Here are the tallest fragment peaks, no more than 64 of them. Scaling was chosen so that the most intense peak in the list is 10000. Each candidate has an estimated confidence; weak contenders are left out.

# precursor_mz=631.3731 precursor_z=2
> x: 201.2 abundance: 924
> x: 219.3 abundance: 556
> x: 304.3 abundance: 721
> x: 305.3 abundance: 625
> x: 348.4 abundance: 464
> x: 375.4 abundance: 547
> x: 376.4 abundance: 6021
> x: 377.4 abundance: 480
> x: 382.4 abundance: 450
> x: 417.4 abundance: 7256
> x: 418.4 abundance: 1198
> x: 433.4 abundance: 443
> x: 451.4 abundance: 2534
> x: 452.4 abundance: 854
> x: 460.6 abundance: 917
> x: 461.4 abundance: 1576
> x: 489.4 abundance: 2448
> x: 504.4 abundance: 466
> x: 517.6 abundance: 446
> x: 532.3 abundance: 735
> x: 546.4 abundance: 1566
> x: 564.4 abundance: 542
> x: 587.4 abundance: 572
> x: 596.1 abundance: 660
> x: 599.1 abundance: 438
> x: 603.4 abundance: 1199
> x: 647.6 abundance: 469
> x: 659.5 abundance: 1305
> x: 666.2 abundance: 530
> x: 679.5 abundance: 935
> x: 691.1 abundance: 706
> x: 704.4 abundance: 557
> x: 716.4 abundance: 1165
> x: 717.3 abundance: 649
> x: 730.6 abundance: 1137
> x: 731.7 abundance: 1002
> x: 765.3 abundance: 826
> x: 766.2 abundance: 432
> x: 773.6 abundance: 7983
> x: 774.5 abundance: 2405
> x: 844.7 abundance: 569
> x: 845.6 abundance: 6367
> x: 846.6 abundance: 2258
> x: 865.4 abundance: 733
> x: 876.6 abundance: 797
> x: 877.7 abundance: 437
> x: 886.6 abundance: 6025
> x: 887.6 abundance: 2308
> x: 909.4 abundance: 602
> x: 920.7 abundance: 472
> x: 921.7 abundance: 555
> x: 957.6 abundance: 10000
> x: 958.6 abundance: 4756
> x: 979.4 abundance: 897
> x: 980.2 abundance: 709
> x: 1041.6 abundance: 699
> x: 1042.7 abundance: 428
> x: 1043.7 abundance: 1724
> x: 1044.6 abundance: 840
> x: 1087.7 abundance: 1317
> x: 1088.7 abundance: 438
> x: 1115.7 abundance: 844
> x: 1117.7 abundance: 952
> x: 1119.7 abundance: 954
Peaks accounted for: {"304.3": "y2 +ER", "417.4": "y3 +L", "532.3": "y4 +D", "603.4": "y5 +A", "716.4": "y6 +L", "773.6": "y7 +G", "886.6": "y8 +L", "376.4": "b1 +[+304.2054]-A", "489.4": "b2 +L", "546.4": "b3 +G", "659.5": "b4 +L", "730.6": "b5 +A", "845.6": "b6 +D", "1087.7": "b8 +LE", "348.4": "a1", "461.4": "a2", "377.4": "b1 isotope", "418.4": "y3 isotope", "717.3": "y6 isotope", "774.5": "y7 isotope", "846.6": "b6 isotope", "887.6": "y8 isotope", "1088.7": "b8 isotope"}
Best match: [+304.2054]-ALGLADLER, probability 99%
Modified residues: an iTRAQ 8-plex tag on the N-terminus
Calculated mass: 1260.7345 Da
Error: -2.2 ppm
Matched intensity: 57%
From protein: HECT and RLD domain containing E3 ubiquitin protein ligase family member 1 (Herc1, A0A0G2JTT6)
Neutral mass: 1260.732 Da
Residues whose order the peaks leave open: none

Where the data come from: The specimen is from Rattus rattus. For digestion, trypsin was used. Data were collected with CID fragmentation on LTQ Orbitrap Velos. Fragment tolerance: 0.5 m/z.